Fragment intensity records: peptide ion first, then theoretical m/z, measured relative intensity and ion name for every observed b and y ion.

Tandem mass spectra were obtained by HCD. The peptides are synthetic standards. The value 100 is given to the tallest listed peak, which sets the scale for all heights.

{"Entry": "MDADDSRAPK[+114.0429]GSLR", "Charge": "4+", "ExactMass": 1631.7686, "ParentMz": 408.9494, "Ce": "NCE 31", "mass": [175.119, 247.075, 288.203, 318.112, 375.235, 386.227, 432.257, 499.796, 543.312, 600.826, 658.339, 674.394, 693.858, 771.447], "intensity": [14, 19, 8, 3, 14, 7, 64, 4, 58, 46, 100, 5, 7, 5], "ann": ["y_1", "b_2", "y_2", "b_3", "y_3", "y_6^2+", "y_4", "y_8^2+", "y_9^2+", "y_10^2+", "y_11^2+", "y_5", "y_12^2+", "y_6"]}

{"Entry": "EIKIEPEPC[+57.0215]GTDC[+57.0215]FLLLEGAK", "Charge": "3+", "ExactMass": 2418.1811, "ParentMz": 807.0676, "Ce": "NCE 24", "mass": [147.113, 218.150, 243.134, 275.171, 371.229, 372.237, 404.214, 420.229, 468.755, 484.313, 517.298, 525.786, 548.771, 577.282, 583.300, 613.356, 627.805, 630.382, 633.824, 662.334, 685.319, 710.408, 742.350, 743.466, 765.334, 790.876, 838.868, 839.451, 890.535, 895.410, 903.924, 951.952, 968.445, 1008.494, 1050.565, 1089.035, 1096.534, 1153.556, 1165.592, 1254.604, 1266.640, 1323.661, 1369.630, 1483.692, 1580.745], "intensity": [3, 1, 3, 10, 5, 1, 11, 1, 1, 6, 15, 3, 2, 1, 1, 16, 2, 17, 2, 2, 1, 3, 2, 15, 2, 100, 4, 39, 12, 7, 15, 4, 1, 2, 12, 5, 4, 2, 12, 2, 4, 13, 1, 2, 4], "ann": ["y_1", "y_2", "b_2", "y_3", "b_3", "y_7^2+", "y_4", "b_7^2+", "b_8^2+", "b_4", "y_5", "y_9^2+", "b_9^2+", "b_10^2+", "y_10^2+", "b_5", "b_11^2+", "y_6", "y_11^2+", "y_12^2+", "b_12^2+", "b_6", "y_13^2+", "y_7", "b_13^2+", "y_14^2+", "b_14^2+", "b_7", "y_8", "b_15^2+", "y_16^2+", "b_16^2+", "y_17^2+", "b_17^2+", "y_9", "y_19^2+", "b_9", "b_10", "y_10", "b_11", "y_11", "y_12", "b_12", "y_13", "y_14"]}

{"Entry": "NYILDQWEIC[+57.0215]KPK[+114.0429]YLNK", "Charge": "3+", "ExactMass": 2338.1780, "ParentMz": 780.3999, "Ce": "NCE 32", "mass": [147.113, 261.156, 278.114, 374.240, 391.198, 438.751, 502.798, 504.282, 537.303, 582.813, 639.355, 703.877, 779.441, 796.916, 860.946, 876.494, 901.948, 918.459, 975.001, 1004.589, 1031.543, 1164.619, 1277.703, 1406.746, 1592.825], "intensity": [10, 35, 90, 15, 71, 2, 2, 3, 19, 6, 9, 9, 7, 22, 19, 100, 3, 40, 74, 25, 42, 50, 30, 26, 9], "ann": ["y_1", "y_2", "b_2", "y_3", "b_3", "y_6^2+", "y_7^2+", "b_4", "y_4", "y_8^2+", "y_9^2+", "y_10^2+", "y_5", "y_11^2+", "y_12^2+", "y_6", "b_13^2+", "y_13^2+", "y_14^2+", "y_7", "y_15^2+", "y_8", "y_9", "y_10", "y_11"]}

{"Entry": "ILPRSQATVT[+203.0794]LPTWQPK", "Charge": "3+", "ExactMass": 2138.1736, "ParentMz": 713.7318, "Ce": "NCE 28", "mass": [147.113, 227.175, 244.166, 372.224, 378.706, 434.256, 435.248, 480.329, 483.790, 558.303, 659.351, 695.420, 756.404, 766.457, 867.505, 869.488, 957.010, 966.573], "intensity": [3, 16, 76, 9, 21, 1, 4, 3, 4, 8, 4, 4, 100, 5, 8, 11, 9, 17], "ann": ["y_1", "b_2", "y_2", "y_3", "y_6^2+", "b_8^2+", "y_7^2+", "b_4", "b_9^2+", "y_4", "y_5", "b_6", "y_6", "b_7", "b_8", "y_7", "y_15^2+", "b_9"]}